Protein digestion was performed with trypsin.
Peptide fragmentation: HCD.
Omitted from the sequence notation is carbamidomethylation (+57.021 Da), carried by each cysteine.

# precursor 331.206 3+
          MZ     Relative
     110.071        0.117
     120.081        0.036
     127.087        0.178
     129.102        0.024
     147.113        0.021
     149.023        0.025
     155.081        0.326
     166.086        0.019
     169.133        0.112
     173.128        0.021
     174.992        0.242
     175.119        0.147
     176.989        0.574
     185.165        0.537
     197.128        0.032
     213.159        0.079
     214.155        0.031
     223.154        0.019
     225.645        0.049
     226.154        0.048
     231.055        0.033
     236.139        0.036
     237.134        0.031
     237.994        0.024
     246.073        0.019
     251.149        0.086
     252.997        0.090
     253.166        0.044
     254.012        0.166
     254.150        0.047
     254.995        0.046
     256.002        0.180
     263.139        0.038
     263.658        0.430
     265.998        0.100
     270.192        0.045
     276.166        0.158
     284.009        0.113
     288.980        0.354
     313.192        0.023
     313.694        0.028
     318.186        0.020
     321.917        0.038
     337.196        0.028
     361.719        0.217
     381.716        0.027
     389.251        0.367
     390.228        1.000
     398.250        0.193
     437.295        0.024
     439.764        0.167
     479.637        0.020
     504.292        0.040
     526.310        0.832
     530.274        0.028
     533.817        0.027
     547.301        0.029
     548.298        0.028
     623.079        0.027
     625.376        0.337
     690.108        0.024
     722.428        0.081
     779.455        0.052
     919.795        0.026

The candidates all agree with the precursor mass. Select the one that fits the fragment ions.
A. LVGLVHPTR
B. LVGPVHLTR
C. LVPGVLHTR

Answer: B
How many b and y ions does each candidate match? 8 for A, 13 for B and 10 for C.

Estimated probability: 99%
Marked peaks: 175.119 (y1); 276.166 (y2); 389.251 (y3); 526.310 (y4); 263.658 (y4++); 625.376 (y5); 313.192 (y5++); 722.428 (y6); 361.719 (y6++); 779.455 (y7); 390.228 (y7++); 439.764 (y8++); 213.159 (b2); 381.716 (y7-NH3++); 185.165 (a2); 127.087 (int GP-CO); 155.081 (int GP); 169.133 (int PV-CO); 197.128 (int PV); 223.154 (int HL-CO); 237.134 (int VH); 251.149 (int HL); 254.150 (int VGP); 110.071 (imm. H)